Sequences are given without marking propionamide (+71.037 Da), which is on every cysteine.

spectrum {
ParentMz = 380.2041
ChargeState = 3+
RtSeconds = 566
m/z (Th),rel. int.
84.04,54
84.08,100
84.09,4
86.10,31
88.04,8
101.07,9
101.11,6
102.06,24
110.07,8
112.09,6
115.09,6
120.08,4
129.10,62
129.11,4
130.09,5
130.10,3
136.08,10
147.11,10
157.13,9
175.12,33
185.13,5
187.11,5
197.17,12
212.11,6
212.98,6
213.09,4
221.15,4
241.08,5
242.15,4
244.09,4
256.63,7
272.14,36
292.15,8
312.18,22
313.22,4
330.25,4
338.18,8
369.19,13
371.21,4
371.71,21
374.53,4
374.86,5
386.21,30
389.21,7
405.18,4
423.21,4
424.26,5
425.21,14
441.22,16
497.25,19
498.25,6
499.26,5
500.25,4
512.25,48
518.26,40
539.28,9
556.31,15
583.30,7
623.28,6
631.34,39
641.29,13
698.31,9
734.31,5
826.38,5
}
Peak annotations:
* 175.12 = y1 +R
* 312.18 = y2 +H
* 441.22 = y3 +E
* 512.25 = y4 +A
* 256.63 = y4²⁺
* 583.30 = y5 +A
* 292.15 = y5²⁺
* 698.31 = y6 +D
* 826.38 = y7 +Q
* 313.22 = b3 +KAL
* 221.15 = b4²⁺ +Q
* 556.31 = b5 +D
* 423.21 = y3-H2O
* 212.11 = y3-H2O²⁺
* 405.18 = y7-NH3²⁺
* 497.25 = y9-NH3²⁺
* 424.26 = b4-NH3
* 539.28 = b5-NH3
* 101.11 = a1
* 374.53 = p-NH3³⁺
* 84.04 = imm. E-H2O
* 84.08 = imm. K-NH3
* 86.10 = imm. L/I
* 88.04 = imm. D
* 101.07 = imm. Q
* 102.06 = imm. E
* 110.07 = imm. H
* 112.09 = imm. R-NH3
* 129.11 = imm. R
* 374.86 = p-NH3³⁺+i
Proposed sequence: KALQDAAEHR, probability 99%
Molecular formula: C47H79N17O16 | Calculated monoisotopic mass: 1137.5891 Da | Mass error: +1.2 ppm | Explained intensity: 54% | Backbone bonds with an ion: 7 of 9 | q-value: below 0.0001 | Protein: Small ribosomal subunit protein mS26 (MRPS26, Q3SZ86) | Measured neutral mass: 1137.590 Da | Residues whose order the peaks leave open: K1-L3

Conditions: Derived from Bos taurus. Sample conditions: strain: German Holstein; material: kidney cortex and medulla; medium: total mixed ration, 15% crude protein. Protein cleavage by trypsin. MS instrument: Q Exactive HF.